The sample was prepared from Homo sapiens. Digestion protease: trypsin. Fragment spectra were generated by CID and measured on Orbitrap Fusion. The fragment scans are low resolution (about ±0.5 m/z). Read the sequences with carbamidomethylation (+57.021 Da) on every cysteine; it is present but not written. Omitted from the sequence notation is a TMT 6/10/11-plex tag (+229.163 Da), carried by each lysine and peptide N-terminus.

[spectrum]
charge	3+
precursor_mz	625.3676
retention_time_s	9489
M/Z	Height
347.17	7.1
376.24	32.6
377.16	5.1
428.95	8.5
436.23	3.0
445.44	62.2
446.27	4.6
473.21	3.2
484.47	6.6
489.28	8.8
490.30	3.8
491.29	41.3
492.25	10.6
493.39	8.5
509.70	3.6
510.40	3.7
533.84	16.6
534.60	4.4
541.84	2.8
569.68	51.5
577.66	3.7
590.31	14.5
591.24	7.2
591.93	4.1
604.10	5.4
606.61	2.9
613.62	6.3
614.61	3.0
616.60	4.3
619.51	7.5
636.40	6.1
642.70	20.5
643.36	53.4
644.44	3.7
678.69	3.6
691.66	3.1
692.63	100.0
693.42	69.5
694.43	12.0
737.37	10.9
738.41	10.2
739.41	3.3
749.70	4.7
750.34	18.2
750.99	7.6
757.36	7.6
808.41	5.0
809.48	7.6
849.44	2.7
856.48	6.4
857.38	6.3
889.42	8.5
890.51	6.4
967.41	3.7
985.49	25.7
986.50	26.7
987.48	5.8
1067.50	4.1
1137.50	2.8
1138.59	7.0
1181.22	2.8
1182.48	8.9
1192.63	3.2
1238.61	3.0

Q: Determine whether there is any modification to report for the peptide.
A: Yes, the peptide bears oxidation on M10.

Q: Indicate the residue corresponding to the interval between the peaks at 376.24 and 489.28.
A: The step is 113.04; leucine or isoleucine (L/I) has residue mass 113.08 and matches it.

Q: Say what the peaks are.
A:
376.24  y1 +K
489.28  y2 +L
636.40  y3 +M[Oxidation]
347.17  y4²⁺ +G
889.42  y6 +PV
445.44  y6²⁺
509.70  y7²⁺ +E
757.36  b4
856.48  b5 +V
428.95  b5²⁺
985.49  b6 +E
541.84  b7²⁺ +P
1238.61  b9 +VG
750.34  b11²⁺ +M[Oxidation]L
377.16  y1+i
490.30  y2+i

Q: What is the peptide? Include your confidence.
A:
1. VWLEVEPVGM[Oxidation]LK, 99%

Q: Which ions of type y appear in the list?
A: y1, y2, y3, y4, y6 and y7.

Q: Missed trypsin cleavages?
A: None were missed.

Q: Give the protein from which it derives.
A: Cell surface glycoprotein MUC18 (MCAM, P43121), residues 252 to 263.